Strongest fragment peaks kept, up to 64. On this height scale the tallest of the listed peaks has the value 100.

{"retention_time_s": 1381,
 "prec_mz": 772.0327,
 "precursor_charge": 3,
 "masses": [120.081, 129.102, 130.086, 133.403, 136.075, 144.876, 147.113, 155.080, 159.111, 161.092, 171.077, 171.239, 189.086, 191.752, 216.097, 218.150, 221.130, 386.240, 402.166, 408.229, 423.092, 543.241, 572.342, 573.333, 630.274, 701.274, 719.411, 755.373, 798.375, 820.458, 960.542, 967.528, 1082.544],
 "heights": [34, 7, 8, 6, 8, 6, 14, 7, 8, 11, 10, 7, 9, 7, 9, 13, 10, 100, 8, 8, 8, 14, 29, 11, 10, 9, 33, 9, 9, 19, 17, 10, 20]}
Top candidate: STESNAQSPGSSVDFTFSVPAAK
ID confidence: 90%
PTMs: none
Calculated mass: 2313.0761 Da
Precursor error: +0.1 ppm
Share of listed intensity explained: 75%
Backbone bonds with an ion: 10 of 22
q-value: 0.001
Measured neutral mass: 2313.076 Da
Annotation: 386.24 y4, 120.08 imm(F), 719.41 y7, 572.34 y6, 1082.54 y10, 820.46 y8, 147.11 y1, 543.24 internal PGSSVD, 218.15 y2, 161.09 a2, 171.08 b2-18, 967.53 y9, 189.09 b2, 216.10 internal QS, 755.37 y15^2+, 701.27 b7-17, 130.09 y1-17, 155.08 internal PG, 129.10 y1-18

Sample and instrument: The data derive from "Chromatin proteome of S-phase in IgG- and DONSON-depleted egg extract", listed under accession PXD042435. Material from Xenopus laevis was analysed. Sample conditions: material: egg extract replicating chromatin; fraction: band 04. Digestion enzyme: trypsin. Acquisition instrument: Orbitrap Fusion Lumos.